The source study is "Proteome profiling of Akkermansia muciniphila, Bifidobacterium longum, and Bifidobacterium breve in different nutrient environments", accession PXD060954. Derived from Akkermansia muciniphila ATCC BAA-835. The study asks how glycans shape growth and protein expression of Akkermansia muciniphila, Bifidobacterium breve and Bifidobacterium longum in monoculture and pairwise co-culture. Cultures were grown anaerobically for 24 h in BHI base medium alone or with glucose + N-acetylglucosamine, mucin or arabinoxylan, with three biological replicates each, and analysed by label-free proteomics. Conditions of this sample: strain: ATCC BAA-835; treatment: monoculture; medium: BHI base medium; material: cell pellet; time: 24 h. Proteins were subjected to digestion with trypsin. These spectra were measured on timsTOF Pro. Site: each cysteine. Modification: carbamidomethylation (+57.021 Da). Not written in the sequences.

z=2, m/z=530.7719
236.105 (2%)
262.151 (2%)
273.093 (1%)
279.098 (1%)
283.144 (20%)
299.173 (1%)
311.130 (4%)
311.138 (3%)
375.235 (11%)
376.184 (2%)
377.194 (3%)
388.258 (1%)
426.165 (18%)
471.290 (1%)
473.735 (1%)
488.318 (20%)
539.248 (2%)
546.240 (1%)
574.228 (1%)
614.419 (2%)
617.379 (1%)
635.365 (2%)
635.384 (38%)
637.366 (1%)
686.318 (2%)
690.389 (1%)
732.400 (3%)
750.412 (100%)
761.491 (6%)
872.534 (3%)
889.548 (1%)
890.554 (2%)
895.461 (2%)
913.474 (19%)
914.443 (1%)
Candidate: FYDFLLSR 90%
Mass error: -9.1 ppm | Explained intensity: 87% | Bond coverage: 6 of 7 | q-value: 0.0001 | Protein match: Ferritin (Amuc_1703, B2UM77) | Taxon: Akkermansia muciniphila | Observed mass: 1059.529 Da | Order not shown by the fragments: S7-R8
Peak assignments: 750.412 (y6) | 635.384 (y5) | 283.144 (a2) | 488.318 (y4) | 913.474 (y7) | 426.165 (b3) | 375.235 (y3) | 311.138 (b2) | 732.400 (y6-H2O) | 376.184 (int(DFL)) | 262.151 (y2) | 686.318 (b5) | 539.248 (int(YDFL)) | 895.461 (y7-H2O) | 279.098 (int(YD)) | 471.290 (y4-NH3) | 617.379 (y5-H2O)
Probable second peptide in the scan: AVQFLILGAK, 2+, precursor 530.33. Ions: 299.173 (b3) | 614.419 (y6) | 761.491 (y7) | 889.548 (y8)